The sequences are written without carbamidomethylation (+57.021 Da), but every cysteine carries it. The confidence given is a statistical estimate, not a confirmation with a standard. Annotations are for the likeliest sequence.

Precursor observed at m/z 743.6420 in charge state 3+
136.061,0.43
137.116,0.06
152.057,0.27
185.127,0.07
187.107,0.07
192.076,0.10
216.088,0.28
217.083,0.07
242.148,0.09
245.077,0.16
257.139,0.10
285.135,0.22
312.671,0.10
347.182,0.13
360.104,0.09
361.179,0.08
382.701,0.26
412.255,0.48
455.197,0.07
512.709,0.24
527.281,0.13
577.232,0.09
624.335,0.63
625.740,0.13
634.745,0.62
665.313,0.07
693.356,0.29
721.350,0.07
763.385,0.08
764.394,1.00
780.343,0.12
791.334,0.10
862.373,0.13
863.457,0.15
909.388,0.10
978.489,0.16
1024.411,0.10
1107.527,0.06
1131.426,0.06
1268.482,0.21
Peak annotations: y(1) 185.13, int. DE-CO 217.08, y(2) 242.15, int. DE 245.08, a(2) 257.14, b(2) 285.14, y(6)++ 312.67, y(7)-H3PO4++ 347.18, int. DED 360.10, y(8)-H3PO4++ 382.70, y(4) 412.26, b(7)++ 455.20, b(8)++ 512.71, y(5) 527.28, b(9)++ 577.23, y(6) 624.34, b(10)-H2O++ 625.74, b(10)++ 634.75, b(5) 665.31, y(7)-H3PO4 693.36, y(8)-H3PO4 764.39, b(6) 780.34, y(7) 791.33, y(8) 862.37, y(9)-H3PO4 863.46, b(7) 909.39, y(10)-H3PO4 978.49, b(8) 1024.41, y(11)-H3PO4 1107.53, b(10) 1268.48
Ranking:
* HFK(+8)DEDEDEDVAS(ph)PDGLGR(+10) (confidence 0.99)
Modified residues: a heavy SILAC label on K3, phosphorylation on S13 and a heavy SILAC label on R19 | Organism: Homo sapiens

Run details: In terms of species, the sample is from Homo sapiens. The instrument was Orbitrap Fusion.